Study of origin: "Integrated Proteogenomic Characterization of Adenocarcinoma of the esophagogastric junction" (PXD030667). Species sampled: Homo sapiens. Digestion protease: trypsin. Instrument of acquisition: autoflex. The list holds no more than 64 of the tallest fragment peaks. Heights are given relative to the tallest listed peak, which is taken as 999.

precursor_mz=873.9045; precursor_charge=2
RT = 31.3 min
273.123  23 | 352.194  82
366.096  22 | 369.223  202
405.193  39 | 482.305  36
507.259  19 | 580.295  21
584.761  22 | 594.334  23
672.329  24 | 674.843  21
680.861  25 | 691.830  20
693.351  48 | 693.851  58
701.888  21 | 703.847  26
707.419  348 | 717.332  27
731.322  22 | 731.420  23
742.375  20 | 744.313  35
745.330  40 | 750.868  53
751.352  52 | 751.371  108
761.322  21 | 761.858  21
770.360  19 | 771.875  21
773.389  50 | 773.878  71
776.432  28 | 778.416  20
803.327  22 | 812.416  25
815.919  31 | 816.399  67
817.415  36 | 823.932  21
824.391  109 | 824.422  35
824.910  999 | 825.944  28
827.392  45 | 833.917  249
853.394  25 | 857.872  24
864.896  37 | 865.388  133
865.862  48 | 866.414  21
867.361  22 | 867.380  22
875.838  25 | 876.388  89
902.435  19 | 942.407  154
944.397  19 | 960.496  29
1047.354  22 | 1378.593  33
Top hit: MDDNLRQS(ph)PQLPPR [99%]
Chemical formula: C69H116N23O26PS | Theoretical neutral mass: 1745.7920 Da | Precursor error: +1.4 ppm | Explained intensity: 56% | Cleavages seen: 6 of 13 | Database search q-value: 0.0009 | Organism: Homo sapiens
Peak annotations: 369.22 y3; 482.31 y4; 707.42 y6; 693.35 y11^2+; 750.87 y12^2+; 745.33 b6; 1378.59 b11; 352.19 y3-17; 776.43 y7-98; 701.89 y12-98^2+; 942.41 b8-98; 717.33 a6; 824.91 prec-98^2+; 864.90 prec-18^2+; 865.39 prec-17^2+; 693.85 y11^2+ isotope